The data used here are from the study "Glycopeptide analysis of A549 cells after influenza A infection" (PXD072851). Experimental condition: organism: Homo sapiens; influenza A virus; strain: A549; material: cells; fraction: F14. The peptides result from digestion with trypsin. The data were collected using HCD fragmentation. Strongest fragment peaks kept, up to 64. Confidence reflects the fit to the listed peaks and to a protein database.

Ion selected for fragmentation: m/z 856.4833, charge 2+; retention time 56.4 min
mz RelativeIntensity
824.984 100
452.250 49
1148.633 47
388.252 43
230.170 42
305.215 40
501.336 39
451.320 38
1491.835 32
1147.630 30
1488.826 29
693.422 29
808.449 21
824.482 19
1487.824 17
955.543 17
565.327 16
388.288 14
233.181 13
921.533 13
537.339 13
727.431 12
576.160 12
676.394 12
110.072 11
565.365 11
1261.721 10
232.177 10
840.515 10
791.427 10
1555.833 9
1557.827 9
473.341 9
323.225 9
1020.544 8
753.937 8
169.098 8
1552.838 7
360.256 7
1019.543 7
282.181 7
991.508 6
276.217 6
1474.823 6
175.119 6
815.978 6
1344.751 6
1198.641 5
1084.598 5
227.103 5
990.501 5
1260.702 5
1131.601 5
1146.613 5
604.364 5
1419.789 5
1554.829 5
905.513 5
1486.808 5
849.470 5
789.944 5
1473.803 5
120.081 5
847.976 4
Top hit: (+304.21)-M(+15.99)LPEIDQNK(+304.21)
Assignment confidence: firm
Mods: a TMTpro tag on the N-terminus, oxidation on M1 and a TMTpro tag on K9; Calculated monoisotopic mass: 1710.9472 Da; Explained intensity: 40%; Protein match: Eukaryotic translation initiation factor 4 gamma 2 (EIF4G2, P78344); Position in protein: 704-712; Protein's organism: Homo sapiens; Observed mass: 1710.952 Da; Order not shown by the fragments: P3-E4
Marked peaks:
cleaved tag	305.22
y1	451.32
b1	452.25
b2-CH4SO	501.34
a2	537.34
y2	565.37
y3-NH3	676.39
y3	693.42
b4-CH4SO	727.43
b4	791.43
y4	808.45
precursor-CH4SO++	824.48
b5-CH4SO	840.52
precursor-NH3++	847.98
y5	921.53
b6-CH4SO	955.54
b6	1019.54
b6 isotope	1020.54
y7	1147.63
y8	1260.70